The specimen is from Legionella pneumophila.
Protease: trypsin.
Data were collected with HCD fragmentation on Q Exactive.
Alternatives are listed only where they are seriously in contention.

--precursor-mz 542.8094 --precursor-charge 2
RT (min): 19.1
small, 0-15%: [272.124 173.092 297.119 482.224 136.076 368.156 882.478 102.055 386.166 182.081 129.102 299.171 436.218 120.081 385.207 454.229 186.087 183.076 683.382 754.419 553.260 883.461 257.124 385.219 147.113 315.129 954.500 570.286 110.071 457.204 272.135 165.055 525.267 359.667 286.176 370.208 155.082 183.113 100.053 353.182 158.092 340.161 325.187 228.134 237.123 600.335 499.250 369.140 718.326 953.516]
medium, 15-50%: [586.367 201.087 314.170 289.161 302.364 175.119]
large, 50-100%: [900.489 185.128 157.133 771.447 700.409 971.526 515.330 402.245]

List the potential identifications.
IAEANAIINR (confident)

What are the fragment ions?
imm E (102.055), a2 (157.133), y1-NH3 (158.092), int. AE-CO (173.092), y1 (175.119), int. AE-H2O (183.076), b2 (185.128), int. AN (186.087), int. AE (201.087), int. IN (228.134), int. ANA (257.124), int. AEA (272.124), y2-NH3 (272.135), a3 (286.176), y2 (289.161), int. EAN-H2O (297.119), int. NAI (299.171), b3 (314.170), int. EAN (315.129), int. ANAI (370.208), b4 (385.207), y3-NH3 (385.219), int. AEAN (386.166), y3 (402.245), b5-NH3 (482.224), b5 (499.250), y4 (515.330), b6-NH3 (553.260), b6 (570.286), y5 (586.367), y6 (700.409), y7-NH3 (754.419), y7 (771.447), y8-H2O (882.478), y8-NH3 (883.461), y8 (900.489), y9-H2O (953.516), y9-NH3 (954.500), y9 (971.526)

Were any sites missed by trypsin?
The peptide contains none.

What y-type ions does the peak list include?
y1, y2, y3, y4, y5, y6, y7, y8 and y9.

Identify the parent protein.
Dihydroorotate dehydrogenase (quinone) (pyrD, Q5ZUH7), residues 97 to 106.

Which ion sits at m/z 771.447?
The ion y7 accounts for m/z 771.447: the last 7 residues (ANAIINR), charge 1+.